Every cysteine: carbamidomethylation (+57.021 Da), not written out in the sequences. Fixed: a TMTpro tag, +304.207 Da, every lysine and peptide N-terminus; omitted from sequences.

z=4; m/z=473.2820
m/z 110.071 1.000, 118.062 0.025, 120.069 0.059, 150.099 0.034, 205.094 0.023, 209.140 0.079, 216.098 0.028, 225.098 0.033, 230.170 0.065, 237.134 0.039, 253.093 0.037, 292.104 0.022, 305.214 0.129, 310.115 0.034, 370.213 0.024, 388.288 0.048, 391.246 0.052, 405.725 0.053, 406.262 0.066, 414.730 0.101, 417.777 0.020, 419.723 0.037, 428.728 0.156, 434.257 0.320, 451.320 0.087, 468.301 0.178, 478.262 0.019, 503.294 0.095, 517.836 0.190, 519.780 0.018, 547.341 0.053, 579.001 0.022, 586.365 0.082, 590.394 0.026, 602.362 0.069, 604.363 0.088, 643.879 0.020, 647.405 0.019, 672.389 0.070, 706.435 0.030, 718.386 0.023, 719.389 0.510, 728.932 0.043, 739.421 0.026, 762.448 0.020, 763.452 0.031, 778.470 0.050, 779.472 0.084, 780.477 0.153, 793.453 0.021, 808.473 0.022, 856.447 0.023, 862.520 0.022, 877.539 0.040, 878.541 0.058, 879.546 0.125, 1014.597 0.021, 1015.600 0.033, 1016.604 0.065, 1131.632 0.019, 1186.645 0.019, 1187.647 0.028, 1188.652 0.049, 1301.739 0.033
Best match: ELGDHVTNLRK
Confidence: 99%
Protein match: Ferritin heavy chain (FTH1, P02794)
Precursor neutral mass: 1889.099 Da
Residues whose order the peaks leave open: N8-R10
What each peak is: 451.320 (y1), 417.777 (y4++), 468.301 (y5++), 517.836 (y6++), 586.365 (y7++), 391.246 (y7+++), 643.879 (y8++), 672.389 (y9++), 728.932 (y10++), 434.257 (b1), 547.341 (b2), 604.363 (b3), 719.389 (b4), 856.447 (b5), 428.728 (b5++), 478.262 (b6++), 590.394 (y2-NH3), 419.723 (b5-H2O++), 519.780 (b7-H2O++), 406.262 (a1), 209.140 (int. HV-CO), 216.098 (int. TN), 225.098 (int. DH-CO), 237.134 (int. HV), 253.093 (int. DH), 310.115 (int. GDH), 110.071 (immonium H), 305.214 (cleaved tag)

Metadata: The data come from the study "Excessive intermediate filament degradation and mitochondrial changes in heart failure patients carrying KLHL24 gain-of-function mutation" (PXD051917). Sample species: Homo sapiens. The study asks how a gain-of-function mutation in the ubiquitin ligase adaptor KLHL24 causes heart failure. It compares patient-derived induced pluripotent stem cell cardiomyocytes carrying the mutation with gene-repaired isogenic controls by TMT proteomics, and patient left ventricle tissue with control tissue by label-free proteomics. Cleavage enzyme: trypsin. Mass spectrometer Orbitrap Exploris 480, fragmentation HCD.